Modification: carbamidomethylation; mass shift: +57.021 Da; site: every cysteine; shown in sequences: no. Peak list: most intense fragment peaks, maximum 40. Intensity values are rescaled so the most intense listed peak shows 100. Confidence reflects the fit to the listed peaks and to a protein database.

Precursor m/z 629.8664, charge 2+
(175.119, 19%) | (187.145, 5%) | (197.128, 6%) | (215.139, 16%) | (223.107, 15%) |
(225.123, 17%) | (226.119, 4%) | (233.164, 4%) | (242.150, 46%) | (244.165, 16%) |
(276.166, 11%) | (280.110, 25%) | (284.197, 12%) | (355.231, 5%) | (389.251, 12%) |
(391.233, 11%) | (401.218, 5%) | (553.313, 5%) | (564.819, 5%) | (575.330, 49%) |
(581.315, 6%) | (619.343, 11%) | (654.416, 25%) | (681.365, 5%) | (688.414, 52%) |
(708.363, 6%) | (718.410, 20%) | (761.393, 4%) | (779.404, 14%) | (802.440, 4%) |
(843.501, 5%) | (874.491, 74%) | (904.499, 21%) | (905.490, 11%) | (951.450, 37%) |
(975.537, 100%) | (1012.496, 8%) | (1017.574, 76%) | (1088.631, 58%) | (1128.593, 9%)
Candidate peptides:
- AVITWLWLTR [0.99]
Modifications: none
Precursor mass error: -4.1 ppm
Bonds covered: 8 of 9
Precursor neutral mass: 1257.718 Da
What each peak is:
y1+: 175.119
y2+: 276.166
y3+: 389.251
y4+: 575.330
y5+: 688.414
y6+: 874.491
y7+: 975.537
y8+: 1088.631
b3+: 284.197
b5-H2O+: 553.313
internal IT-CO: 187.145
internal IT-H2O: 197.128
internal IT: 215.139
internal ITW: 401.218

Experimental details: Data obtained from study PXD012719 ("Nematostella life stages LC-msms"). The sample was obtained from Nematostella vectensis. Digestion protease: trypsin. The data come from Q Exactive. Processing: isotope clusters collapsed and converted to charge 1; other peaks left as measured.